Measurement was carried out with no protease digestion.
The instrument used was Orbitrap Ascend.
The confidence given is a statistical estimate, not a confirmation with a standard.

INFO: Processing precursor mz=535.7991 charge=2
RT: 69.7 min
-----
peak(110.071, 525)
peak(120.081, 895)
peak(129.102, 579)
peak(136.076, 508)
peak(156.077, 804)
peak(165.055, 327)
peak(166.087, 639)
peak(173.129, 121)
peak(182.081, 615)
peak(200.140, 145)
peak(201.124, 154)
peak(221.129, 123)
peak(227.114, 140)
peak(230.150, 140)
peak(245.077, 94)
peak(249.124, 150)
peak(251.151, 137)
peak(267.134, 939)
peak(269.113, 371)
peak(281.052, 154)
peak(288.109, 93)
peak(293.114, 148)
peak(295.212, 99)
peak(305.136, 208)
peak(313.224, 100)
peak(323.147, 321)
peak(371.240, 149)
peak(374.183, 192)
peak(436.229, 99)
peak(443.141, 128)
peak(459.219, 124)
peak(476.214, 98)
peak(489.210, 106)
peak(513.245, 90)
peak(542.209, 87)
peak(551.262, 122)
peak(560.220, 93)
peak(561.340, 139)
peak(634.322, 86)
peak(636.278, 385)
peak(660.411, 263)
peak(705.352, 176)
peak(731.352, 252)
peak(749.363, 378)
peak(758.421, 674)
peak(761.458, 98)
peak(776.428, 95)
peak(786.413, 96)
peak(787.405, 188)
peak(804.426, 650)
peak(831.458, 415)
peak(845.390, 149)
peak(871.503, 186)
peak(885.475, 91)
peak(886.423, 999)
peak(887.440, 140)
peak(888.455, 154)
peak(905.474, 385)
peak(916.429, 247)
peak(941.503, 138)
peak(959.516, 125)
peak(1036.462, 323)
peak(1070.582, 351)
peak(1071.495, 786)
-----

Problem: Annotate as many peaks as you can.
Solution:
182.081  y1 +Y
200.140  b2 +KA
313.224  b3 +I
561.340  b5 +TF
660.411  b6 +V
761.458  b7 +T
293.114  y2-NH3
295.212  b3-H2O
871.503  b8-H2O
120.081  Imm-F
136.076  Imm-Y

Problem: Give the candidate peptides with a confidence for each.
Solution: KAITFVTQY - 0.99
Probable co-eluting peptide: GQHLFDFAH/2 at m/z 536.26, with y1 156.077, y2 227.114, b3 323.147, y3 374.183, b4 436.229, y4 489.210, y5 636.278, y6 749.363, b7 845.390, y7 886.423, b8 916.429